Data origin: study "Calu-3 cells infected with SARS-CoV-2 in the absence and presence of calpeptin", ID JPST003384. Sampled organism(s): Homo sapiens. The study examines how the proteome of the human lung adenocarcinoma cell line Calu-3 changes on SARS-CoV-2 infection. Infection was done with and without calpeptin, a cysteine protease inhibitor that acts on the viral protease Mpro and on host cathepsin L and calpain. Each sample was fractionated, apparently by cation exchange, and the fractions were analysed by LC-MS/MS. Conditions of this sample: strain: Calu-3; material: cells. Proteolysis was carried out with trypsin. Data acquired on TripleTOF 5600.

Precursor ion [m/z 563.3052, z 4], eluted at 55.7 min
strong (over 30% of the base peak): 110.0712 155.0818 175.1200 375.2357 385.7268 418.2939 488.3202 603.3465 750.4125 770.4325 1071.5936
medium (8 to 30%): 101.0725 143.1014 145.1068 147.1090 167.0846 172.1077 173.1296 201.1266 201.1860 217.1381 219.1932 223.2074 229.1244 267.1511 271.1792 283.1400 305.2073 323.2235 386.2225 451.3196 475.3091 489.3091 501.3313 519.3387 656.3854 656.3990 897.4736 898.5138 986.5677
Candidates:
  (itraq8)-ITHNPFGPGQFFDLSIR - 99%
PTMs: an iTRAQ 8-plex tag on the N-terminus
Formula: C98[13C]7H156N27[15N]O27
Mass error: +0.8 ppm
Explained intensity: 66%
Bond coverage: 11 of 16
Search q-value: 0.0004
Protein match: Galectin-4 (LGALS4, P56470)
Measured neutral mass: 2249.192 Da
Stretches of unproven order: P5-G7, P8-Q10, S15-I16
Fragment ions: 603.3465 y5, 488.3202 y4, 418.2939 b1, 385.7268 b4++, 750.4125 y6, 110.0712 H immonium, 155.0818 internal GP, 375.2357 y3, 175.1200 y1, 770.4325 b4, 1071.5936 b7, 519.3387 b2, 501.3313 b2-H2O, 283.1400 internal PGQ, 897.4736 y7, 271.1792 y2-NH3, 656.3990 b3